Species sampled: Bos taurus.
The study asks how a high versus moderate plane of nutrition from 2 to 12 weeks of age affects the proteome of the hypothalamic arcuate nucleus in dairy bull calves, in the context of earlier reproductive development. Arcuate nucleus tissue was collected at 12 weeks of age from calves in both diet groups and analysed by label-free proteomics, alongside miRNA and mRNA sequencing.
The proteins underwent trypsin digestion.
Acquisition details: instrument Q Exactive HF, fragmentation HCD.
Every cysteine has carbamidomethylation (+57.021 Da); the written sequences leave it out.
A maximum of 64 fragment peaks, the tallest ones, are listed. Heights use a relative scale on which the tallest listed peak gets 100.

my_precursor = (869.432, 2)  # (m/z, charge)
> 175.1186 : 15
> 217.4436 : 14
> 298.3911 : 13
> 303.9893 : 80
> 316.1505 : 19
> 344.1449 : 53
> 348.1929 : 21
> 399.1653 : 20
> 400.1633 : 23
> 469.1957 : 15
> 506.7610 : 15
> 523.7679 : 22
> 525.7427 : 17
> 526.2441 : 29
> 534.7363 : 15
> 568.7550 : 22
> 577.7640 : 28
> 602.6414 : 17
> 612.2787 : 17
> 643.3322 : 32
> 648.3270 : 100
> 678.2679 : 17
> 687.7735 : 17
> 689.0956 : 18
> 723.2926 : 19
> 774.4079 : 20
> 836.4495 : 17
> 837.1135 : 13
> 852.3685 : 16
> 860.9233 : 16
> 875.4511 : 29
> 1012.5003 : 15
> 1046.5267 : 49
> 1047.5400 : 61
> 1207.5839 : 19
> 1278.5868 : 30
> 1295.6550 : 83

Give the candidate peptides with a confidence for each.
DDIVPWHTSVQVADR - firm, 99%

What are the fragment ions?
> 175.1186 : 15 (y1)
> 217.4436 : 14 (?)
> 298.3911 : 13 (?)
> 303.9893 : 80 (?)
> 316.1505 : 19 (a3)
> 344.1449 : 53 (b3)
> 348.1929 : 21 (?)
> 399.1653 : 20 (?)
> 400.1633 : 23 (?)
> 469.1957 : 15 (?)
> 506.7610 : 15 (y9++)
> 523.7679 : 22 (?)
> 525.7427 : 17 (?)
> 526.2441 : 29 (b9++)
> 534.7363 : 15 (?)
> 568.7550 : 22 (?)
> 577.7640 : 28 (?)
> 602.6414 : 17 (?)
> 612.2787 : 17 (?)
> 643.3322 : 32 (?)
> 648.3270 : 100 (y11++)
> 678.2679 : 17 (?)
> 687.7735 : 17 (?)
> 689.0956 : 18 (?)
> 723.2926 : 19 (?)
> 774.4079 : 20 (y7)
> 836.4495 : 17 (?)
> 837.1135 : 13 (?)
> 852.3685 : 16 (?)
> 860.9233 : 16 (parent-NH3++)
> 875.4511 : 29 (y8)
> 1012.5003 : 15 (?)
> 1046.5267 : 49 (?)
> 1047.5400 : 61 (?)
> 1207.5839 : 19 (?)
> 1278.5868 : 30 (?)
> 1295.6550 : 83 (y11)

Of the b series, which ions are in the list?
b3 and b9.

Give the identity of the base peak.
Ion y11++ is the peak at m/z 648.3270: the last 11 residues (PWHTSVQVADR), charge 2+.

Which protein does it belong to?
Palmitoyl-protein thioesterase ABHD10, mitochondrial (ABHD10, Q5E9H9), residues 249 to 263.

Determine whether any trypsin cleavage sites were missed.
No missed cleavages.